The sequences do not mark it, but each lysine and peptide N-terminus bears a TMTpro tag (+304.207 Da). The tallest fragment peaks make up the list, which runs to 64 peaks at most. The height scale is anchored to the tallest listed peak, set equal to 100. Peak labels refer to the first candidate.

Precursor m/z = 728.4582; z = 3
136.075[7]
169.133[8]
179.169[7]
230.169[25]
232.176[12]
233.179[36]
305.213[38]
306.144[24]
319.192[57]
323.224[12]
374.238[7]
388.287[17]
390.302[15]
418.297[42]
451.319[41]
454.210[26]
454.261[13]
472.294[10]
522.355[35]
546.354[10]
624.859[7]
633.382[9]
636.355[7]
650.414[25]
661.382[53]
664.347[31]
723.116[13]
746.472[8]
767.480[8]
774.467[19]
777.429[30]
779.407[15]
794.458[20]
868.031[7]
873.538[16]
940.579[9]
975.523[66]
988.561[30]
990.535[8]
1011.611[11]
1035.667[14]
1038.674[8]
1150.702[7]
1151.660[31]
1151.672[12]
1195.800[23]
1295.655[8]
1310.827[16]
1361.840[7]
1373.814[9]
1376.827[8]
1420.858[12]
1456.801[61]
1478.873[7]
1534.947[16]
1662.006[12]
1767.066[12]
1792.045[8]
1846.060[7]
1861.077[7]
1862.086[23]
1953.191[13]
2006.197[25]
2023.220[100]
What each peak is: [(451.32, "y1"), (522.36, "y2"), (650.41, "y3"), (1195.80, "y5"), (1310.83, "y6"), (418.30, "b1"), (546.35, "b2"), (661.38, "b3"), (774.47, "b4"), (873.54, "b5"), (988.56, "b6"), (1420.86, "b7"), (767.48, "b8 2+"), (1662.01, "b9"), (746.47, "y4-NH3"), (390.30, "a1"), (633.38, "a3"), (305.21, "tag ion")]
Top hit: LQDLVDKLQAK
How sure: 99%
Close rivals: none found
Mods: only the fixed ones
Chemical formula: C80[13C]21H174N18[15N]6O27
Monoisotopic mass: 2182.3507 Da
Precursor mass error: +1.0 ppm
Share of listed intensity explained: 32%
Backbone bonds with an ion: 10 of 10
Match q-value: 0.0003
Observed mass: 2182.353 Da

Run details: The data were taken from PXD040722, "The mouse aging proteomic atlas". The sample under study is from Mus musculus. The sample: strain: C57BL/6J; genotype: wild type; mixed in run: ages 6, 15, 24 and 30 months. Proteolysis was carried out with trypsin. Mass spectrometer: Orbitrap Fusion Lumos.